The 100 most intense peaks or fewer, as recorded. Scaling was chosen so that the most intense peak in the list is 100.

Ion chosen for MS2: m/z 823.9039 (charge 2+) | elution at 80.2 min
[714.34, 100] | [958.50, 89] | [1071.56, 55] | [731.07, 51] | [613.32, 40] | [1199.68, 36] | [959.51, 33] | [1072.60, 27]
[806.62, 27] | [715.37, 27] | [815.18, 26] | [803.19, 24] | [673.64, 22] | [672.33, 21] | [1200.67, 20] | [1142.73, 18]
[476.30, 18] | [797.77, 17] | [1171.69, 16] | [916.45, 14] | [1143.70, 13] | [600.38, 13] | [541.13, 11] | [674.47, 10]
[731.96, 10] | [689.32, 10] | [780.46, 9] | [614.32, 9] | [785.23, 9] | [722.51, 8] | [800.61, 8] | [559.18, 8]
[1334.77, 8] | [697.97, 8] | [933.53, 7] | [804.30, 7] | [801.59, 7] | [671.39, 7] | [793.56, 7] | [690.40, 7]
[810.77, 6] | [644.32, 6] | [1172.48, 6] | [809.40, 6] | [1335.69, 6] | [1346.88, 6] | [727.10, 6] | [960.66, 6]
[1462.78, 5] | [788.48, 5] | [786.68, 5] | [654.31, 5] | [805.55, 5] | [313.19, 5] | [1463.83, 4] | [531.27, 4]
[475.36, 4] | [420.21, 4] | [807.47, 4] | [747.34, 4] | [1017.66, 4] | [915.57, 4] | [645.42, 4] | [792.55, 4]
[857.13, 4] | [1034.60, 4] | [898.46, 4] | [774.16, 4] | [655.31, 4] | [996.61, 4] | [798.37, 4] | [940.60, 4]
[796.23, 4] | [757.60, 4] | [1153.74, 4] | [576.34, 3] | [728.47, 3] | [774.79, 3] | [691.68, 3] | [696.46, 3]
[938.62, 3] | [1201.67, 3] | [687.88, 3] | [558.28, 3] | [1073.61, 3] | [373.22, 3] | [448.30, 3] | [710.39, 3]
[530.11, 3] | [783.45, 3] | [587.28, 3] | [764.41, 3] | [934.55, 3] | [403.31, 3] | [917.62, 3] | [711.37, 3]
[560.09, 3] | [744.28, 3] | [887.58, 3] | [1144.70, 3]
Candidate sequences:
1. GENFGALMITHYQR(+10.01) | 99%
PTMs: a heavy SILAC label on R14
Precursor mass error: +1.3 ppm
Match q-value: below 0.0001
Source protein: FeS assembly ATPase SufC (sufC, A0A0H3K7Q2)
Species: Staphylococcus aureus
Observed mass: 1645.793 Da
Residues the ladder does not order: G1-E2, N3-F4, M8-I9
Peak labels: 313.19 = y2; 420.21 = a4; 448.30 = b4; 476.30 = y3; 558.28 = b6-H2O; 559.18 = b6-NH3; 560.09 = b6-NH3+i; 576.34 = b6; 600.38 = y10^2; 613.32 = y4; 614.32 = y4+i; 671.39 = b7-H2O; 672.33 = b7-NH3; 689.32 = b7; 696.46 = y5-H2O; 714.34 = y5; 715.37 = y5+i; 731.07 = y12^2; 815.18 = precursor-H2O^2; 915.57 = b9-H2O; 916.45 = b9-NH3; 917.62 = b9-NH3+i; 933.53 = b9; 934.55 = b9+i; 958.50 = y7; 959.51 = y7+i; 1034.60 = b10; 1071.56 = y8; 1072.60 = y8+i; 1142.73 = y9; 1143.70 = y9+i; 1171.69 = b11; 1199.68 = y10; 1200.67 = y10+i; 1334.77 = b12; 1335.69 = b12+i; 1462.78 = b13; 1463.83 = b13+i

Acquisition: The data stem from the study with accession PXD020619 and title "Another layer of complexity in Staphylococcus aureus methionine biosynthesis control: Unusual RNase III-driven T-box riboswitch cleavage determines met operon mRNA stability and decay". The material is from Staphylococcus aureus subsp. aureus str. Newman. Enzyme: trypsin. MS2 fragmentation method: CID. Low-resolution MS/MS; allow 0.5 m/z on fragment masses.